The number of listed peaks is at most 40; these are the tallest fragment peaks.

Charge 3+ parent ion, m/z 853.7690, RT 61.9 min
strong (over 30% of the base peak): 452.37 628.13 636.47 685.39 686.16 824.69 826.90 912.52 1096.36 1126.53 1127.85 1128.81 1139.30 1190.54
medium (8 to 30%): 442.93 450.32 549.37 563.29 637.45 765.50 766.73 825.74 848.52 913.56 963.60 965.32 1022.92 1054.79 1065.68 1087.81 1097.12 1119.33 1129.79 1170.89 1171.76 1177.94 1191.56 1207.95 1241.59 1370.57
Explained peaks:
- y3+ +FQR, 450.32
- y4+ +V, 549.37
- y5+ +S, 636.47
- y6+ +E, 765.50
- y7+ +M(ox), 912.52
- y9+ +YD, 1190.54
- y14++, 1054.79
- b1+ +(itraq8)-F, 452.37
- b2++ +K(itraq8), 442.93
- b4++ +LQ, 563.29
- b5++ +E, 628.13
- b6++ +D, 685.39
- b8++ +YD, 824.69
- y5+ isotope, 637.45
- y7+ isotope, 913.56
- y9+ isotope, 1191.56
ID: (itraq8)-FK(itraq8)LQEDYDM(ox)ESVFQR, 99%
PTMs: an iTRAQ 8-plex tag on the N-terminus, an iTRAQ 8-plex tag on K2 and oxidation on M9; Theoretical neutral mass: 2558.2936 Da; Precursor mass error: -3.3 ppm; Bond coverage: 10 of 14; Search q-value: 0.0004; From protein: Serpin family B member 9 (Serpinb9, A0A8I6A0T8)

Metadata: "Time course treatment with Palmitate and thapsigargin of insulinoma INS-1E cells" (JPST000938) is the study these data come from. The analysed material came from Rattus rattus. The peptides come from proteins digested with trypsin. Fragment spectra were generated by CID and measured on LTQ Orbitrap Velos. The fragment scans are low resolution (about ±0.5 m/z).